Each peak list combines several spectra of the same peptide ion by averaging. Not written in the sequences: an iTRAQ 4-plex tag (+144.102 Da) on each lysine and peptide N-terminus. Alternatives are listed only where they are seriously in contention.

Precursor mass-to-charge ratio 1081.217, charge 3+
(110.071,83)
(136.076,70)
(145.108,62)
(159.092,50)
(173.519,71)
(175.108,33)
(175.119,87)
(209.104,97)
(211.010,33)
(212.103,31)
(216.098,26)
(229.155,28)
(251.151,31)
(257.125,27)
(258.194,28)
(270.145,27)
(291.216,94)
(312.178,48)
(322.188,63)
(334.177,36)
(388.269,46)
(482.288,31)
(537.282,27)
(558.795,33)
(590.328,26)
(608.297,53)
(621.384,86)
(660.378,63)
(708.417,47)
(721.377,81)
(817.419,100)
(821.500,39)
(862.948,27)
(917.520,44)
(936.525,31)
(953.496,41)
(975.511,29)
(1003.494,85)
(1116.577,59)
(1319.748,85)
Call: LQETSNWLLSQQQADGSFQDLSPVIHR
Conf.: good, 90%
Close rivals: none found
Molecular formula: C139[13C]3H221N40[15N]O46
Monoisotopic mass: 3240.6285 Da
Explained intensity: 40%
Peak annotations:
* 110.071 = Imm-H
* 145.108 = tag ion
* 159.092 = Imm-W
* 175.119 = y_1
* 258.194 = b_1
* 312.178 = y_2
* 621.384 = y_5
* 708.417 = y_6
* 817.419 = b_6
* 821.500 = y_7
* 936.525 = y_8
* 975.511 = a_7
* 1003.494 = b_7
* 1116.577 = b_8

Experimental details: The sample analysed here came from Plasmodium falciparum. The peptide ions were fragmented by HCD.